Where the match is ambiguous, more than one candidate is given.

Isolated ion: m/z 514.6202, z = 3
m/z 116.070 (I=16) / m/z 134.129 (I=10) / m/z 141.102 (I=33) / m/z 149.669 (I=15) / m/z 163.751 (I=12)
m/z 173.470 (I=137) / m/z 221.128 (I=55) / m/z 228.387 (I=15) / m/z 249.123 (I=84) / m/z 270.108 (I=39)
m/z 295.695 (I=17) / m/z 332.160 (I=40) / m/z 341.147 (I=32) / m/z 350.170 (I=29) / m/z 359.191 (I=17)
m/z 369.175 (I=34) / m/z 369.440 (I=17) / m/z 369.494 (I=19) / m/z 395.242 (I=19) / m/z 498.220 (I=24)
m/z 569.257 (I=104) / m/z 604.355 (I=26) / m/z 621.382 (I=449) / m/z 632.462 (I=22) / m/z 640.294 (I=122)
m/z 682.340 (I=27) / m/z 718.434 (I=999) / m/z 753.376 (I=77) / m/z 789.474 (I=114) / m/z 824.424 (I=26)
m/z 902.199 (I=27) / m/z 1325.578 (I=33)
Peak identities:
y5+: 621.38
y6+: 718.43
y7+: 789.47
y7++: 395.24
b4+: 341.15
b6+: 569.26
b7+: 640.29
b8+: 753.38
b9+: 824.42
y5-NH3+: 604.36
a2+: 141.10
int. PGD: 270.11
int. PGDV: 369.18
int. PGDVE: 498.22
Plausible peptides: {"APGDVEALAPPVRHL": "90%"}
Backbone bonds with an ion: 6 of 14 | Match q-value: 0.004 | Residues whose order the peaks leave open: A1-D4, V5-E6, P11-L15

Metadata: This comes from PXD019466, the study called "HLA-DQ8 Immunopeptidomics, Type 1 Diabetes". Origin (species): Homo sapiens. Sample details: material: B lymphoblastoid cells (EBV-transformed), HLA-DQ8 immunopurified peptides; extract: anti-HLA-DQ immunoaffinity, acid elution. Take into account that no protease digestion was applied to these peptides. The experiment used Orbitrap Fusion as its mass spectrometer.